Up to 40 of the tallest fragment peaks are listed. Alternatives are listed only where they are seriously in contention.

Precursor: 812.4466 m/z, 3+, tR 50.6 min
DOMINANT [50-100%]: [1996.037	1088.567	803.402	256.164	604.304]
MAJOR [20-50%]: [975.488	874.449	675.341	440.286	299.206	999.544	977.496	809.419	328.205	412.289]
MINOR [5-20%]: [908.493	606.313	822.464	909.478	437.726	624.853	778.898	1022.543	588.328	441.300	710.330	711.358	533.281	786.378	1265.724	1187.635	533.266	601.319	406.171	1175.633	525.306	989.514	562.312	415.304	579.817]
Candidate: ALAALPGVEQAQVVLTAQAAEGATR [90%]
PTMs: none
Monoisotopic mass: 2434.3180 Da
Precursor error: -0.0 ppm
Organism: Caulobacter vibrioides
Observed mass: 2434.318 Da
Order taken from the database: A1-A3, A4-L5, P6-E9, Q10-V13, E21-R25
Explained peaks: 533.266 is y5; 604.304 is y6; 675.341 is y7; 803.402 is y8; 874.449 is y9; 437.726 is y9^2; 975.488 is y10; 1088.567 is y11; 1187.635 is y12; 1996.037 is y20; 256.164 is b3; 440.286 is b5; 822.464 is b9; 786.378 is y8-NH3; 989.514 is y20-H2O^2; 412.289 is a5

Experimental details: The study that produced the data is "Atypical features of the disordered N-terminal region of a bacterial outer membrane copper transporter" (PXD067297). The biological source of the sample is Caulobacter vibrioides NA1000. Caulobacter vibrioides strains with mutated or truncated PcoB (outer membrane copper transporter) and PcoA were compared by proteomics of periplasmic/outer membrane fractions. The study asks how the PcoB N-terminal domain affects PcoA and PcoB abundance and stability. Sample details: strain: NA1000; medium: PYE. The proteins were cleaved with trypsin. Data acquired on timsTOF Pro.